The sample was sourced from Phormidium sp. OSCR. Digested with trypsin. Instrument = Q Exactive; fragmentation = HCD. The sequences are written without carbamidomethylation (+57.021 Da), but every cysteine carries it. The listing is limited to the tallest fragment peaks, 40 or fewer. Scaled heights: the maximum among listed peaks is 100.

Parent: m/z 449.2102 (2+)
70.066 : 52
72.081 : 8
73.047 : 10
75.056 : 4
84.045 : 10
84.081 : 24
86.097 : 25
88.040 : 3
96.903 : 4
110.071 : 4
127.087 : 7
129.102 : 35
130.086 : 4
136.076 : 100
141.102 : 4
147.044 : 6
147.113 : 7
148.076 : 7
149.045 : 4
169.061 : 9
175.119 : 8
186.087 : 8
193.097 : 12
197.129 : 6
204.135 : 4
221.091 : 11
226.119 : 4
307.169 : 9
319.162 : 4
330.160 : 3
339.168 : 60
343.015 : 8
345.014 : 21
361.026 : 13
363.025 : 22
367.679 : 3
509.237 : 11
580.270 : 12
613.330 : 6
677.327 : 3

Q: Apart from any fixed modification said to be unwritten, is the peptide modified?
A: Yes. Mods: oxidation on M6.

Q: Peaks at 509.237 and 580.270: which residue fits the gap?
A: The residue mass of alanine (A) is 71.037, which matches the gap of 71.033.

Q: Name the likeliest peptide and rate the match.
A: YGPANM(ox)TK
Estimated confidence: very strong, 98%

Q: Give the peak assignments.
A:
y1 147.113
y4 509.237
y5 580.270
y6 677.327
y6++ 339.168
y7++ 367.679
b2 221.091
y1-H2O 129.102
y1-NH3 130.086
y6-CH4SO 613.330
y6-CH4SO++ 307.169
y6-H2O++ 330.160
a2 193.097
internal AN 186.087
internal GPA 226.119
imm(P) 70.066
imm(K-NH3) 84.081
imm(Y) 136.076